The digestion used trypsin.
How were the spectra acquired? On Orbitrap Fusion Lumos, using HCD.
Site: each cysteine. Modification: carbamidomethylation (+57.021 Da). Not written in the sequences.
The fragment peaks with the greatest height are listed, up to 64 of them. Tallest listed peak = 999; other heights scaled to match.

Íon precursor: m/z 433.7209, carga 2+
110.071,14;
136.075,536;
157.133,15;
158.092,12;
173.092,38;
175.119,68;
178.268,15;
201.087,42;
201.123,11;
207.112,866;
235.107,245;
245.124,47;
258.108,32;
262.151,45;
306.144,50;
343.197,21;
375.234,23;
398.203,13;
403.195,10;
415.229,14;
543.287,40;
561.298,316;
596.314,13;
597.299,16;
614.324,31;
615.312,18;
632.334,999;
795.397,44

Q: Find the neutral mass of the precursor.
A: The neutral mass is 865.427 Da, from (m/z − 1.00728) × 2.

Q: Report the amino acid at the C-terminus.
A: The residue is arginine (R).

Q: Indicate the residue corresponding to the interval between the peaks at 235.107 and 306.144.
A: Gap: 71.037 | Match: alanine (A) | Residue mass: 71.037

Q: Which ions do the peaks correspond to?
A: imm(Y) 136.08, y1-NH3+ 158.09, int AE-CO 173.09, y1+ 175.12, int AE 201.09, int IS 201.12, a2+ 207.11, b2+ 235.11, y2-NH3+ 245.12, int AEG 258.11, y2+ 262.15, b3+ 306.14, y3+ 375.23, y7++ 398.20, y4-NH3+ 415.23, y5-H2O+ 543.29, y5+ 561.30, y6-H2O+ 614.32, y6-NH3+ 615.31, y6+ 632.33, y7+ 795.40

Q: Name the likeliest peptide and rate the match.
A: AYAEGISR
Reliability: firm, 99%

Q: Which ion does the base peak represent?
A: m/z 632.334 represents y6+, namely the last 6 residues (AEGISR), charge 1+.

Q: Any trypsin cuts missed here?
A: The peptide contains none.

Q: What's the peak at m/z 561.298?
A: m/z 561.298: y5+, the last 5 residues (EGISR), charge 1+.